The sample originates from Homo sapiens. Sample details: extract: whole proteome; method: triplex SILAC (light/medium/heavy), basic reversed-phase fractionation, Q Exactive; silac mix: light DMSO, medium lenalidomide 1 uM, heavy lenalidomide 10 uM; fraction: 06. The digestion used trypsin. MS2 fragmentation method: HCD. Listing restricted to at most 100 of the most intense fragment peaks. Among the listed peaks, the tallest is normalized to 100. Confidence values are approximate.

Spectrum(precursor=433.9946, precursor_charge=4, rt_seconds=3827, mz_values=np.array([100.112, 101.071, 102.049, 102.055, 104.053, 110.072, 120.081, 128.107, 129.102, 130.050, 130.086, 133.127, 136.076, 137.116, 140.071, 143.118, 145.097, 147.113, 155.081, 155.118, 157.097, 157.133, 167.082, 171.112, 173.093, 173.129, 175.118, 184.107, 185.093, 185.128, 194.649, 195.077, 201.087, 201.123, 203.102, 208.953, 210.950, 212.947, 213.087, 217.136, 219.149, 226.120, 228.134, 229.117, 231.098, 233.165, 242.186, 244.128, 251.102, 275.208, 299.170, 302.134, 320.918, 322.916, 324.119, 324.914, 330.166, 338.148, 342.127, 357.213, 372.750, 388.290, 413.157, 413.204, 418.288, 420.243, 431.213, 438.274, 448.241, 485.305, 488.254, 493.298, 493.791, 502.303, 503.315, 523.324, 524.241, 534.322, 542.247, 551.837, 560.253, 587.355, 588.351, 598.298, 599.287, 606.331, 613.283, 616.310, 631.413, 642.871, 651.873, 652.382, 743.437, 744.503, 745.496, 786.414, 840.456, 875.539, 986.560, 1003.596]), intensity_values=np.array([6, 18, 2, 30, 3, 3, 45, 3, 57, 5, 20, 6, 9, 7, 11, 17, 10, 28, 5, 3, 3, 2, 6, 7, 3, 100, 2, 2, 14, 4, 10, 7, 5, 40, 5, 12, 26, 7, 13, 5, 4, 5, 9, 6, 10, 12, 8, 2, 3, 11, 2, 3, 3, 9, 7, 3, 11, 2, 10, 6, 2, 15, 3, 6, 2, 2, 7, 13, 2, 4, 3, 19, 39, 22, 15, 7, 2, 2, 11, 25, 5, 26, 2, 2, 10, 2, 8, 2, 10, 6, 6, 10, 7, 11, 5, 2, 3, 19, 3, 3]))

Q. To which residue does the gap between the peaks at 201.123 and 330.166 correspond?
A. Spacing 129.043 -> glutamate (E), residue mass 129.043.

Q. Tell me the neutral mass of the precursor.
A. Evaluating 4 × (m/z − 1.00728) gives 1731.949 Da.

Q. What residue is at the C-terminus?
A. Lysine, written K.

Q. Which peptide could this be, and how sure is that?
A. TVETEAVQMLKDIKK (0.99)

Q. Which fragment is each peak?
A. 101.071 is Imm-Q; 102.055 is Imm-E; 104.053 is Imm-M; 129.102 is y1-H2O+; 130.086 is y1-NH3+; 143.118 is AV-CO internal; 147.113 is y1+; 171.112 is AV internal; 173.093 is EA-CO internal; 173.129 is a2+; 194.649 is y3++; 201.087 is EA internal; 201.123 is b2+; 203.102 is ET-CO internal; 213.087 is ET-H2O internal; 228.134 is VQ internal; 229.117 is VE internal; 231.098 is ET internal; 242.186 is LK internal; 244.128 is KD internal; 275.208 is y2+; 299.170 is AVQ internal; 302.134 is TEA internal; 330.166 is b3+; 357.213 is LKD internal; 372.750 is y6++; 388.290 is y3+; 413.204 is b4-H2O+; 431.213 is b4+; 438.274 is y7++; 485.305 is y4-H2O+; 488.254 is MLKD internal; 493.298 is y8-H2O++; 493.791 is y8-NH3++; 502.303 is y8++; 503.315 is y4+; 542.247 is b5-H2O+; 551.837 is y9++; 560.253 is b5+; 587.355 is y10++; 613.283 is b6-H2O+; 631.413 is y5+; 642.871 is y11-H2O++; 651.873 is y11++; 744.503 is y6+; 875.539 is y7+; 1003.596 is y8+

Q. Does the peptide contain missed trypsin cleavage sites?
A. The peptide has 2, after K11 and K14.

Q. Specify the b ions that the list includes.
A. b2, b3, b4 and b5.

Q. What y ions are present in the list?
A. y1, y2, y3, y4, y5, y6, y7, y8, y9, y10 and y11.

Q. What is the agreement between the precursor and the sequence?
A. Computed m/z 433.9933, giving +3.0 ppm error.